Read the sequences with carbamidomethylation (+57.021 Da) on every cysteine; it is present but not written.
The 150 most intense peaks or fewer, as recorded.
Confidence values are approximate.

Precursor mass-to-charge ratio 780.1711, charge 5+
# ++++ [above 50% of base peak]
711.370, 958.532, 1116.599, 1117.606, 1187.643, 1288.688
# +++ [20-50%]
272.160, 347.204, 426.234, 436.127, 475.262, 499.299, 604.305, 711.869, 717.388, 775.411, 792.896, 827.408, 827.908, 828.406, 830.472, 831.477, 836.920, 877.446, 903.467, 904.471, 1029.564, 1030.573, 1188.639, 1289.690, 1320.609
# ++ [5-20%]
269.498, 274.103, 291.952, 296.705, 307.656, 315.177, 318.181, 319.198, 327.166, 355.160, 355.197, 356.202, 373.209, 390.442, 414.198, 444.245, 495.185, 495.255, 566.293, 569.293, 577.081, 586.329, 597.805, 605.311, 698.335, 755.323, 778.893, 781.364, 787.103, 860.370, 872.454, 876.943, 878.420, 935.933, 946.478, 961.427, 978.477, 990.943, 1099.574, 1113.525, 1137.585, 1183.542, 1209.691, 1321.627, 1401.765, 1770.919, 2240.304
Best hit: ASRPYSIQPHGVQYSVEQDGTLYHNELEESYTAK, probability 0.90
Modified residues: none
Calculated mass: 3895.8289 Da
Mass error: -2.5 ppm
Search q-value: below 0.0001
Protein: Hephaestin (cp, A0A8C4EHH6)
Residues: 467-500
Neutral mass: 3895.819 Da
Residues the ladder does not order: A1-R3, P4-I7, P9-H10, V12-Q13, E17-Y23, N25-L27, S30-Y31, T32-K34
Peak labels:
* 272.16 = internal-GTL
* 274.10 = internal-DGT
* 315.18 = b3
* 319.20 = y3
* 414.20 = y7²⁺
* 426.23 = internal-SIQP
* 569.29 = y5
* 597.81 = b11²⁺
* 698.34 = y6
* 711.37 = b13²⁺
* 711.87 = b13²⁺ 13C
* 775.41 = b7
* 792.90 = b14²⁺
* 827.41 = b15-H2O²⁺
* 827.91 = b15-H2O²⁺ 13C
* 828.41 = b15-H2O²⁺ 13C2
* 876.94 = b16-H2O²⁺
* 877.45 = b16-NH3²⁺
* 903.47 = b8
* 904.47 = b8 13C
* 990.94 = y17-NH3²⁺
* 1113.53 = y19²⁺
* 1137.59 = b10
* 1183.54 = y10
* 1320.61 = y11
* 1770.92 = b16

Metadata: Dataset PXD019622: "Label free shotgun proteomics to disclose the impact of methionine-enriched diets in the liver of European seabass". The sample was prepared from Dicentrarchus labrax. European seabass juveniles were fed plant-based diets with four dietary methionine levels (0.77%, 1%, 1.36% and 1.66% w/w; 1% is the reference diet) for 85 days in triplicate tanks. Liver proteomes of three fish per tank (nine per diet) were compared by label-free shotgun proteomics to assess the hepatic response to methionine supplementation. Sample details: material: liver; time: 85 days of feeding. The digesting enzyme was trypsin. Run on Q Exactive.